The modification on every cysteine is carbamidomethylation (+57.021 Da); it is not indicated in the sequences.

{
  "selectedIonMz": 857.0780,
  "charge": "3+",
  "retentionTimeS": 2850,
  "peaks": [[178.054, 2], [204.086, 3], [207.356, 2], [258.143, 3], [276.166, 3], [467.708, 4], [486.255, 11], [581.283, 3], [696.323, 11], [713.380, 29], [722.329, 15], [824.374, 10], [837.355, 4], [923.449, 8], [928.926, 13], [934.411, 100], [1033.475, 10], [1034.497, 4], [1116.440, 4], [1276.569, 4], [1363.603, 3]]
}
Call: VQKEDIPPADLSDQVPDTESETR
Confidence in the match: good, 90%
Modifications: none; Matched intensity: 81%; Bond coverage: 8 of 22; Taxon: Homo sapiens; Precursor neutral mass: 2568.212 Da; Stretches of unproven order: V1-I6, P7-L11, D13-Q14, T18-E21, T22-R23
Matched peaks:
y2: 276.166
y6: 722.329
y7: 837.355
y8: 934.411
y8²⁺: 467.708
y9: 1033.475
y11: 1276.569
y12: 1363.603
y17²⁺: 928.926
b6: 713.380
internal-KE: 258.143
internal-KEDI: 486.255

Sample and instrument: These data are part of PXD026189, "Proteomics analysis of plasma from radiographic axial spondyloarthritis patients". Species: Homo sapiens. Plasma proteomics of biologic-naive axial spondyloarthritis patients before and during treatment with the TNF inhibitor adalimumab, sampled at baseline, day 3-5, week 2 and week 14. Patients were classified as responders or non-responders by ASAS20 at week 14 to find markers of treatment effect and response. Recorded for this sample: material: depleted plasma; time: baseline; treatment: none (pre-treatment); clinical group: axial spondyloarthritis, non-responder. Enzymatic digestion was performed using trypsin. Which instrument? Q Exactive HF.